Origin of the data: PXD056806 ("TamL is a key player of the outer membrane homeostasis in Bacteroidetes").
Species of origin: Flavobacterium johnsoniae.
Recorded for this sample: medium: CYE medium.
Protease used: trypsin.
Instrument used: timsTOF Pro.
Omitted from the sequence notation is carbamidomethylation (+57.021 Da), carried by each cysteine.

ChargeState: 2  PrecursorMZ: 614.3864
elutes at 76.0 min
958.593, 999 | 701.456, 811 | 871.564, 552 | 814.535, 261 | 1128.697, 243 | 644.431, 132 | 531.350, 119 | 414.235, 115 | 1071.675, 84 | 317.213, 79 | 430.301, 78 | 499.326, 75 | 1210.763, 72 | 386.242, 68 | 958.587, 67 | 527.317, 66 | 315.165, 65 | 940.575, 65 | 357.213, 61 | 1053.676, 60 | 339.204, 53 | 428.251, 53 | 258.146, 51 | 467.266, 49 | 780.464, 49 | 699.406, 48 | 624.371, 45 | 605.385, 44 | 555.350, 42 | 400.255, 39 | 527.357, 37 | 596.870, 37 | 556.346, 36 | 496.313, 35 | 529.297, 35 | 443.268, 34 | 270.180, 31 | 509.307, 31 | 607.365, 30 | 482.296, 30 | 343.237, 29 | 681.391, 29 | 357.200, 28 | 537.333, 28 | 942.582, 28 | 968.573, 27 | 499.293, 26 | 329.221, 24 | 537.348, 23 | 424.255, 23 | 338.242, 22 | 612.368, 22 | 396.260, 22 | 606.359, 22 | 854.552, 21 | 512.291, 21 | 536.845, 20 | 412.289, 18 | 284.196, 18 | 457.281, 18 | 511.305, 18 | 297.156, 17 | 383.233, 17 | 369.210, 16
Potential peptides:
1) VGISGLGLTLGIK, 50%
2) VGISGLGLTLGLK, 50%
The sequence fits with Ile and with Leu.
Neutral mass: 1226.758 Da
Fragment ions (first sequence): 317.21: y3; 430.30: y4; 531.35: y5; 644.43: y6; 701.46: y7; 814.54: y8; 871.56: y9; 958.59: y10; 1071.68: y11; 1128.70: y12; 270.18: b3; 357.21: b4; 414.24: b5; 527.32: b6; 968.57: b11; 412.29: y4-H2O; 940.58: y10-H2O; 1053.68: y11-H2O; 556.35: y12-NH3²⁺; 339.20: b4-H2O; 509.31: b6-H2O; 780.46: b9-H2O; 386.24: a5; 499.33: a6; 605.39: precursor-H2O²⁺; 258.15: int(GIS); 284.20: int(LGL); 315.17: int(GISG)